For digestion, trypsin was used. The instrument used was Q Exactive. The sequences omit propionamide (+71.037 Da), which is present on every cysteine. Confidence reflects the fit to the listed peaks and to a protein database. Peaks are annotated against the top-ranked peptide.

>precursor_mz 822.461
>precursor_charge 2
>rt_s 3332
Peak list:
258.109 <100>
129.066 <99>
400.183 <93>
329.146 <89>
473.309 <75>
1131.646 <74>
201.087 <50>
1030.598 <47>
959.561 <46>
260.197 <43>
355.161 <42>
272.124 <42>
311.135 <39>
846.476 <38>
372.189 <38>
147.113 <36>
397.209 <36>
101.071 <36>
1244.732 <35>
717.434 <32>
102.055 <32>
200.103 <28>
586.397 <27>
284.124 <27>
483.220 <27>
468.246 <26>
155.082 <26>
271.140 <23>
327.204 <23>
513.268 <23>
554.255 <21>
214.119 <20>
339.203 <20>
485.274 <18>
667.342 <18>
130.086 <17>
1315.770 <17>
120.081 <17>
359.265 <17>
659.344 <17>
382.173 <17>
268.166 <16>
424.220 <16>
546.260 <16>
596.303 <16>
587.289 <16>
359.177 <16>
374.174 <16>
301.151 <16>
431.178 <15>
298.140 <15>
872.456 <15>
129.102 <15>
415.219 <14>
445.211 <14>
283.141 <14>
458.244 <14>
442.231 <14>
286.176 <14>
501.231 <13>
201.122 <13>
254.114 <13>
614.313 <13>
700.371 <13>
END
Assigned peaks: y1 +K at 147.11, y2 +I at 260.20, y3 +V at 359.27, y4 +N at 473.31, y5 +I at 586.40, y6 +M at 717.43, y7 +E at 846.48, y8 +L at 959.56, y9 +A at 1030.60, y10 +T at 1131.65, y11 +L at 1244.73, y12 +A at 1315.77, b2 +GA at 129.07, b3 +E at 258.11, b4 +A at 329.15, b5 +A at 400.18, b6 +L at 513.27, b7 +T at 614.31, y1-H2O at 129.10, y1-NH3 at 130.09, b4-H2O at 311.14, b5-H2O at 382.17, b7-H2O at 596.30, b8-H2O at 667.34, a2 at 101.07, a4 at 301.15, a5 at 372.19, a6 at 485.27, internal-AE at 201.09, internal-NV at 214.12, internal-AEA-H2O at 254.11, internal-ALT-H2O at 268.17, internal-AEA at 272.12, internal-ALT at 286.18, internal-INV at 327.20, internal-MIN at 359.18, internal-LEM at 374.17, internal-TALE at 415.22, internal-ALEM at 445.21, internal-MINV at 458.24, Imm-E at 102.06
Match: GAEAALTALEMINVIK
Certainty: very high, 99%
Mods: none; Chemical formula: C72H126N18O23S; Explained intensity: 75%; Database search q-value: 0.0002; Order taken from the database: G1-A2